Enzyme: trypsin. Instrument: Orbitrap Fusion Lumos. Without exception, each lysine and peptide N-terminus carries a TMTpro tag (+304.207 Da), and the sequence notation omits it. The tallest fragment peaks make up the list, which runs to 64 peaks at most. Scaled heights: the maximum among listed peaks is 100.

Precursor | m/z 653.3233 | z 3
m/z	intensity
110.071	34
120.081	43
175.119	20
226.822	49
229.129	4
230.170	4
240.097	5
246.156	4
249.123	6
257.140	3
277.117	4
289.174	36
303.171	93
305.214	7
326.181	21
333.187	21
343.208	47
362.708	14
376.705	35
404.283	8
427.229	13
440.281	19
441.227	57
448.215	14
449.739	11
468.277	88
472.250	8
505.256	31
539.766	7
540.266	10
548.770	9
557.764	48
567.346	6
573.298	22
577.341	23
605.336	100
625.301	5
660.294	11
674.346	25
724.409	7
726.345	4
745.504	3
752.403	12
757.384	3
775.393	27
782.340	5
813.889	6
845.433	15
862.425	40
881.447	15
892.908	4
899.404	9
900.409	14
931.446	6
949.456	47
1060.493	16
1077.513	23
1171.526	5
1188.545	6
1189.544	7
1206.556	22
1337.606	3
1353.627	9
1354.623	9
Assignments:
y1 175.119
y2 246.156
y3 343.208
y4 472.250
y5 573.298
y6 674.346
y7 775.393
y8 862.425
y9 949.456
y10 1077.513
y11 1206.556
y12 1353.627
b1 468.277
b2 605.336
b2²⁺ 303.171
b3 752.403
b3²⁺ 376.705
b4 881.447
b4²⁺ 441.227
b5²⁺ 505.256
b6²⁺ 548.770
y2-NH3 229.129
y3-NH3 326.181
y7-H2O 757.384
y9-H2O 931.446
y10-NH3 1060.493
y11-H2O 1188.545
b6-H2O²⁺ 539.766
a1 440.281
a2 577.341
a3 724.409
internal FE-CO 249.123
internal FE 277.117
Imm-H 110.071
Imm-F 120.081
whole tag 305.214
y11-H2O isotope 1189.544
y12 isotope 1354.623
Proposed peptides:
1. YHFEQSSTTTQ[Deamidated]PAR (near certain, 99%)
Mods: deamidation on Q11; Calculated monoisotopic mass: 1956.9502 Da; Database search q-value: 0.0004; Measured neutral mass: 1956.948 Da; Stretches of unproven order: none